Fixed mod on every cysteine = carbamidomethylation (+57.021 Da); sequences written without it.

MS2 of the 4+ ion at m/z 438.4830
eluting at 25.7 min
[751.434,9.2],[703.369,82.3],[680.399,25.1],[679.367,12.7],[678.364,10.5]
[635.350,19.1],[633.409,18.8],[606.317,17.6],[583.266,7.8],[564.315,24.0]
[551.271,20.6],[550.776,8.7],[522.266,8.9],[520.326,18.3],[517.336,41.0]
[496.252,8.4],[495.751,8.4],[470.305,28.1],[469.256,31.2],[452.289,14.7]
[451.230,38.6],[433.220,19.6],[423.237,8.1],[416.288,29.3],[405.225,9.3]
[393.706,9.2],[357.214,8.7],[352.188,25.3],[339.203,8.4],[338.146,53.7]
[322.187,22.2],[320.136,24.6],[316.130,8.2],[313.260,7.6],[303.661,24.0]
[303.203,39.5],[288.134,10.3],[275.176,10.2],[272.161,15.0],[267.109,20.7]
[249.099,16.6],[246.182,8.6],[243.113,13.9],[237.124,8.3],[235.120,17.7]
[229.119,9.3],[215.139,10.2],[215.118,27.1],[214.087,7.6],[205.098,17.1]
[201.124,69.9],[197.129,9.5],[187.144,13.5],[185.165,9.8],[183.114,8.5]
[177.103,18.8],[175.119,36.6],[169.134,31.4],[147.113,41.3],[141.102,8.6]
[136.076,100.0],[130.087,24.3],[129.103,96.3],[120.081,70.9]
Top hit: DLKLVQGFM(+15.99)PHFFR
Confidence: almost certain, 99%
Modified residues: oxidation on M9
Chemical formula: C83H123N21O19S
Mass error: +0.2 ppm
Share of listed intensity explained: 31%
Bond coverage: 7 of 13
Protein match: Plasminogen activator inhibitor 1 (SERPINE1, P05121)
Identified fragments:
Imm-F 120.081
y1 175.119
a2 201.124
b2 229.119
y4(2+) 303.661
y2 322.187
b3-H2O 339.203
y5(2+) 352.188
b3 357.214
b4-H2O 452.289
y3 469.256
y9-NH3(2+) 583.266
y4 606.317
b6-NH3 680.399
y5 703.369
Another precursor seems to contribute: EHALLAYTLGVK [z=3] - y1 147.113, y2 246.182, b2 267.109, y3 303.203, b3 338.146, y4 416.288, b4 451.230, y5 517.336, b5 564.315, b6 635.350, y7 751.434

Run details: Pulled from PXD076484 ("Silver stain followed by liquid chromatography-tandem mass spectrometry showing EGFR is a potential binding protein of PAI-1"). Species sampled: Homo sapiens. Sample conditions: strain: Panc-1; material: pancreatic ductal adenocarcinoma cells; treatment: pull-down with bait Flag-PAI-1; extract: anti-Flag immunoprecipitate. Protein digestion was performed with trypsin. Acquisition: HCD on Q Exactive Plus.